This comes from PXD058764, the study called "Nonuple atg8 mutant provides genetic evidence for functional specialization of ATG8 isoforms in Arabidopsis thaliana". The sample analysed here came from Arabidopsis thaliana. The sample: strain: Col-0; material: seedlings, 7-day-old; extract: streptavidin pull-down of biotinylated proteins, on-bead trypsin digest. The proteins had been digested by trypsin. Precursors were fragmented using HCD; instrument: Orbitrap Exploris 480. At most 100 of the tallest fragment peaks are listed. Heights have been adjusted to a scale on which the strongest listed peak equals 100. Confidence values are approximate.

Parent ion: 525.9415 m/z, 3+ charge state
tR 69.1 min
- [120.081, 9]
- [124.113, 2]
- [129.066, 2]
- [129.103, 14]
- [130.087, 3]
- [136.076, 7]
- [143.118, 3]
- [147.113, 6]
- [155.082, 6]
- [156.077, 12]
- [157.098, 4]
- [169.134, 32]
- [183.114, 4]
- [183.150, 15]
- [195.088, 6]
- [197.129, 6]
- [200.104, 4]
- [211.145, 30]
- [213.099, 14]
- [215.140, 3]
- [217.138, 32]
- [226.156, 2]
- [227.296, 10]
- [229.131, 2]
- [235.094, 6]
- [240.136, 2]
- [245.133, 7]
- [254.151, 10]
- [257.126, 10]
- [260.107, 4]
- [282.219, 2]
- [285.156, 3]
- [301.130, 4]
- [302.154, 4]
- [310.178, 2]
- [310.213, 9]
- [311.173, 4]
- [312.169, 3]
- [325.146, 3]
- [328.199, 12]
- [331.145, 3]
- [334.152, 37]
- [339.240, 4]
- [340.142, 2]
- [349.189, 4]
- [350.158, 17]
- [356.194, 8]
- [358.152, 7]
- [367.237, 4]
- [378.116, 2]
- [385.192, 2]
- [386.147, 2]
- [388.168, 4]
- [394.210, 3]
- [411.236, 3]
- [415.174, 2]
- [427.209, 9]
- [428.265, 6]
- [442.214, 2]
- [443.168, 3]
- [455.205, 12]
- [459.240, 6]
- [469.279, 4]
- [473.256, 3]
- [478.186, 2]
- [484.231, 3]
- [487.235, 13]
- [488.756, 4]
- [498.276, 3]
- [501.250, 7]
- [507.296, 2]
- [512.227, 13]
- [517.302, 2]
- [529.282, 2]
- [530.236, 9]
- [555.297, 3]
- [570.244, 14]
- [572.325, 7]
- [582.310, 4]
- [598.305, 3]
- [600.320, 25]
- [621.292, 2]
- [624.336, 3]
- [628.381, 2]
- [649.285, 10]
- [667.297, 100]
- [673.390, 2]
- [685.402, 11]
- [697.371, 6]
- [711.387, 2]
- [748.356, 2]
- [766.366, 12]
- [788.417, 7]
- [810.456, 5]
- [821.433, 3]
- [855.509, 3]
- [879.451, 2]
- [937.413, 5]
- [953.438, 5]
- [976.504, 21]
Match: IMGAAGVPLVPGYHGH (near certain, 99%)
Modified residues: none
Elemental formula: C72H110N20O18S
Mass error: -0.1 ppm
Intensity explained: 70%
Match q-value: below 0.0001
Neutral mass: 1574.803 Da
Termini: one end was not made by the enzyme
Annotation: y1 +H at 156.077, y2 +G at 213.099, y3 +H at 350.158, y5 +GY at 570.244, y6 +P at 667.297, y6++ at 334.152, y7 +V at 766.366, y8 +L at 879.451, y9 +P at 976.504, y9++ at 488.756, b2 +IM at 245.133, b3 +G at 302.154, b6 +AAG at 501.250, b7 +V at 600.320, b8 +P at 697.371, b9 +L at 810.456, y2-H2O at 195.088, b7-H2O at 582.310, a2 at 217.138, a6 at 473.256, a7 at 572.325, precursor++ at 788.417, internal-GA at 129.066, internal-GV-CO at 129.103, internal-PG at 155.082, internal-GV at 157.098, internal-VP-CO at 169.134, internal-PL-CO at 183.150, internal-VP at 197.129, internal-GAA at 200.104, internal-PL at 211.145, internal-GVP at 254.151, internal-GAAG at 257.126, internal-MGA at 260.107, internal-YH at 301.130, internal-VPL at 310.213, internal-MGAA at 331.145, internal-GYH at 358.152, internal-GVPL at 367.237, internal-GYHG at 415.174, internal-PGYH at 455.205, internal-PGYHG at 512.227, Imm-Y at 136.076